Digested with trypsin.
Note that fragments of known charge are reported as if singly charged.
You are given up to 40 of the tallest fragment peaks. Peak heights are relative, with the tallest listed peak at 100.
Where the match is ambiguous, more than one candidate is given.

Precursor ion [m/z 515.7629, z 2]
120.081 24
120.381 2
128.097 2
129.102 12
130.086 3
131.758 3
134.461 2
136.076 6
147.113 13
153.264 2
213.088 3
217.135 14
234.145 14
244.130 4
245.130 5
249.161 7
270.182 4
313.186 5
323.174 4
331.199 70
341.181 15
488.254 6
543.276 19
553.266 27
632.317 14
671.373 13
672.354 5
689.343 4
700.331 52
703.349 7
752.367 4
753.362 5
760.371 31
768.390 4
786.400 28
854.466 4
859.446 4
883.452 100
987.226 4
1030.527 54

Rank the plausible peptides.
FPDKPDPSK
Confidence in the match: confident

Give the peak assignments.
F immonium 120.081
y(1)-H2O+ 129.102
y(1)-NH3+ 130.086
y(1)+ 147.113
internal PD 213.088
a(2)+ 217.135
y(2)+ 234.145
internal DK 244.130
b(2)+ 245.130
y(3)-H2O+ 313.186
y(3)+ 331.199
internal PDK 341.181
b(4)+ 488.254
y(5)+ 543.276
internal PDKPD 553.266
y(6)+ 671.373
b(6)+ 700.331
y(7)-H2O+ 768.390
y(7)+ 786.400
y(8)+ 883.452
prec+ 1030.527

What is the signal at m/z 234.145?
The ion observed at m/z 234.145 is y(2)+. It represents the last 2 residues (SK), charge 1+.